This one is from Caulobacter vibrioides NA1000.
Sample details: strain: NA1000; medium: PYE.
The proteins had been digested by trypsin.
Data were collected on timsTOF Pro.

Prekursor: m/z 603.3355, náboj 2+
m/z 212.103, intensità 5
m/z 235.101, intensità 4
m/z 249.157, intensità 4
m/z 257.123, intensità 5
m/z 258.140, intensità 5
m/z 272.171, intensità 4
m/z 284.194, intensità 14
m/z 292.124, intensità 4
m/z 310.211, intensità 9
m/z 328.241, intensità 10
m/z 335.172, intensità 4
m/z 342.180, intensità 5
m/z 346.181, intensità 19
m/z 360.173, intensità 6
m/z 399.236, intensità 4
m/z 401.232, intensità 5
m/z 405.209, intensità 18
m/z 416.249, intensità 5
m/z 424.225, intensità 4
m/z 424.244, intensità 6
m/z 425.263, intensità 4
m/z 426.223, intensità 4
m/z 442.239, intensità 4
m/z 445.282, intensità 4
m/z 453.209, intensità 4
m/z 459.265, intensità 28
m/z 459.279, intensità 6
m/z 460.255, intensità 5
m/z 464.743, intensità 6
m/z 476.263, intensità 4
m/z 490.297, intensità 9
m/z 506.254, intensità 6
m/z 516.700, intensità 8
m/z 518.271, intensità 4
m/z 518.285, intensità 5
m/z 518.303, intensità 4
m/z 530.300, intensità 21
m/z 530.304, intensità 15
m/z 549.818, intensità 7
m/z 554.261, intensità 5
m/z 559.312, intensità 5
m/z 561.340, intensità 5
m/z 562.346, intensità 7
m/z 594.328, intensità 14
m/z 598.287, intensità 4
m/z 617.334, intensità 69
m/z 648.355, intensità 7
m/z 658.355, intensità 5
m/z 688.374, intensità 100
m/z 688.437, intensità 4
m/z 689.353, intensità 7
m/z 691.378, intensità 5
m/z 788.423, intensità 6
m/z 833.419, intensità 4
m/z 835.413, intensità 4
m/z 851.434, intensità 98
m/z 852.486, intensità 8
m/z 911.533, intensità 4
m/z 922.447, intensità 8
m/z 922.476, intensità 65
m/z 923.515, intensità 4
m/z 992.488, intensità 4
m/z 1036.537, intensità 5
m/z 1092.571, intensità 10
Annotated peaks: y4 (346.181), y5 +I (459.265), y6 +A (530.304), y7 +S (617.334), y8 +A (688.374), y9 +Y (851.434), y9²⁺ (426.223), y10 +A (922.476), y11²⁺ +L (518.285), y12 +G (1092.571), b3 +LGL (284.194), b5 +AY (518.303), y5-NH3 (442.239), y9-H2O (833.419), b7-H2O (658.355), p-H2O²⁺ (594.328)
Top hit: LGLAYASAIGGGR
P(correct): 99%
Other possibilities: none in contention
Molecular formula: C53H88N16O16
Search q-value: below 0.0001
Source protein: Ketol-acid reductoisomerase (NADP(+)) (ilvC, B8GXW2)
Residues: 164-176
Organism: Caulobacter vibrioides
Termini: one end was not made by the enzyme
Order not fixed by the main ion series: G10-R13